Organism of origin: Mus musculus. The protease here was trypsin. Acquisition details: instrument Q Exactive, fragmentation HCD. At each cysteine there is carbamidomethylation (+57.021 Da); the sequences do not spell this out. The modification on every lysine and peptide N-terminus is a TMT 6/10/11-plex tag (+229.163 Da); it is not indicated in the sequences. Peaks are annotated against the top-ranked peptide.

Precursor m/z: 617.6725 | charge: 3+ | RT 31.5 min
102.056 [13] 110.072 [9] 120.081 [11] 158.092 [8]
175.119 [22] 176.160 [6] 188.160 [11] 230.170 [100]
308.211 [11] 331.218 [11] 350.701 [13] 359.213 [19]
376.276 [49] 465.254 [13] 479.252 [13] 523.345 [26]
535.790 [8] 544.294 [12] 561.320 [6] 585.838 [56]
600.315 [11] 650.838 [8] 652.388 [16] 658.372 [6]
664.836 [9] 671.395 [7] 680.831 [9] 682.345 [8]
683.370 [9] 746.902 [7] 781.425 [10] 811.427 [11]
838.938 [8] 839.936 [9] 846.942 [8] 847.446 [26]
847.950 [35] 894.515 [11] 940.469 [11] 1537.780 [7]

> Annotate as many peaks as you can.
immonium E at 102.06, immonium F at 120.08, tag ion at 230.17, a1+ at 331.22, b4++ at 350.70, b1+ at 359.21, y1+ at 376.28, b6++ at 479.25, y2+ at 523.35, b7++ at 535.79, b3+ at 544.29, b8++ at 600.32, y3+ at 652.39, b9++ at 664.84, b4-NH3+ at 683.37, y10++ at 746.90, y4+ at 781.43, b5-NH3+ at 811.43, y5+ at 894.52, b6-NH3+ at 940.47

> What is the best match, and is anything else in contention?
EGQRQELEEFK [99%]

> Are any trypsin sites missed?
Missed after R4; count 1.